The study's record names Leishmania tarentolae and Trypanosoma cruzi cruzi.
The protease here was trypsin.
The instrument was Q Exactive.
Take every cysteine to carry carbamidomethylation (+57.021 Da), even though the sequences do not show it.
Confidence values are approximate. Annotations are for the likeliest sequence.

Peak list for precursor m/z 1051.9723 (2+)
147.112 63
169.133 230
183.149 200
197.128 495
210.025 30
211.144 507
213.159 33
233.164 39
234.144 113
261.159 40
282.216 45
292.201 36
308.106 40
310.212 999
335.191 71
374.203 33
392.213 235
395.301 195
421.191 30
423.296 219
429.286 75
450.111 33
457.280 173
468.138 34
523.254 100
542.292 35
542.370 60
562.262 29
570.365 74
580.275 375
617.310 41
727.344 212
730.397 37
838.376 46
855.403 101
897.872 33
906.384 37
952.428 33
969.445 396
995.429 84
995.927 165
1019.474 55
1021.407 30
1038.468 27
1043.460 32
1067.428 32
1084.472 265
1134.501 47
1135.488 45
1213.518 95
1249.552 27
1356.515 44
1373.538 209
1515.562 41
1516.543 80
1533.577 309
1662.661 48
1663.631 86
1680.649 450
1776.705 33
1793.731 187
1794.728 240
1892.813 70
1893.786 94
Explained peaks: 147.112 (y1 +K), 234.144 (y2 +S), 335.191 (y3 +T), 392.213 (y4 +G), 523.254 (y5 +M), 580.275 (y6 +G), 727.344 (y7 +F), 855.403 (y8 +Q), 969.445 (y9 +N), 1084.472 (y10 +N[+0.9840]), 1213.518 (y11 +E), 1373.538 (y12 +C), 1533.577 (y13 +C), 1680.649 (y14 +F), 1793.731 (y15 +I), 1892.813 (y16 +V), 995.429 (y17 2+ +P), 211.144 (b2 +IP), 310.212 (b3 +V), 423.296 (b4 +I), 570.365 (b5 +F), 730.397 (b6 +C), 1019.474 (b8 +CE), 1134.501 (b9 +N[+0.9840]), 374.203 (y4-H2O), 562.262 (y6-H2O), 838.376 (y8-NH3), 952.428 (y9-NH3), 1356.515 (y12-NH3), 1515.562 (y13-H2O), 1516.543 (y13-NH3), 1663.631 (y14-NH3), 1776.705 (y15-NH3), 292.201 (b3-H2O), 183.149 (a2), 282.216 (a3), 395.301 (a4), 542.370 (a5), 1043.460 (p-NH3 2+), 169.133 (internal-PV-CO), 197.128 (internal-PV), 213.159 (internal-VI), 233.164 (internal-IF-CO), 261.159 (internal-IF), 308.106 (internal-FC), 421.191 (internal-IFC), 450.111 (internal-CCE), 457.280 (internal-PVIF), 468.138 (internal-FCC), 617.310 (internal-PVIFC), 995.927 (y17 2+ isotope), 1794.728 (y15 isotope)
Candidate: IPVIFCCEN[+0.9840]NQFGMGTSK
Estimated probability: 0.99
Calculated monoisotopic mass: 2101.9271 Da
Bonds covered: 17 of 17
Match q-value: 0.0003